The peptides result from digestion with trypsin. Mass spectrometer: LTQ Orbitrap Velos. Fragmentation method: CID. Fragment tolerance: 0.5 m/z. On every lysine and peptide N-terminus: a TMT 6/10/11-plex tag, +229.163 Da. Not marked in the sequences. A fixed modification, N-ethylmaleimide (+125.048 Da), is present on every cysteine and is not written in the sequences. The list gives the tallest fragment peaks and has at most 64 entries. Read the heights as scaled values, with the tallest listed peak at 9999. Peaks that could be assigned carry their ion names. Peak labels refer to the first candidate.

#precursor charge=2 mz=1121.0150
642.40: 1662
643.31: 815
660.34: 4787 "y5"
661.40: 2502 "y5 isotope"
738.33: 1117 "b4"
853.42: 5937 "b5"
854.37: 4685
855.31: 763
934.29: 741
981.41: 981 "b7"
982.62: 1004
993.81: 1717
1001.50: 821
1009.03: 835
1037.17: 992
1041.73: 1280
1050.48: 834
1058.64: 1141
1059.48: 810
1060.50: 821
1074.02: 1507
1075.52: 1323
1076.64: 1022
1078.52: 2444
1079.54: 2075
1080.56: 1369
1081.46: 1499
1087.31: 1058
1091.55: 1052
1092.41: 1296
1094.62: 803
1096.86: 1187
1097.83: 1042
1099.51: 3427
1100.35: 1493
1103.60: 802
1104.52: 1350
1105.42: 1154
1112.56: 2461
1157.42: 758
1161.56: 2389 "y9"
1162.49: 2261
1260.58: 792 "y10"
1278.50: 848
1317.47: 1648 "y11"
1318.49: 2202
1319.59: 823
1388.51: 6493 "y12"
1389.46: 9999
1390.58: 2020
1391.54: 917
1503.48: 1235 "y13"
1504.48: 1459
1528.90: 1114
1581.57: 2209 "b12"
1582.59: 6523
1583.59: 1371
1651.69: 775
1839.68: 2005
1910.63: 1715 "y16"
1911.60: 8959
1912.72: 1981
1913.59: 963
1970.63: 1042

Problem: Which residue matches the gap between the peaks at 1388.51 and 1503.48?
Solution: Spacing 114.97 -> aspartate (D), residue mass 115.03.

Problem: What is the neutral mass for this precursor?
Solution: It comes to 2240.015 Da, via (m/z − 1.00728) × 2.

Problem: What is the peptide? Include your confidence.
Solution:
#1 TPYFDAGVSCADQEMPR | 99%

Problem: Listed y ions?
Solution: y5, y9, y10, y11, y12, y13 and y16.

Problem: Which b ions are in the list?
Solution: b4, b5, b7 and b12.

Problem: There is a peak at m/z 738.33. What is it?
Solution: m/z 738.33 is b4: the first 4 residues (TPYF), charge 1+.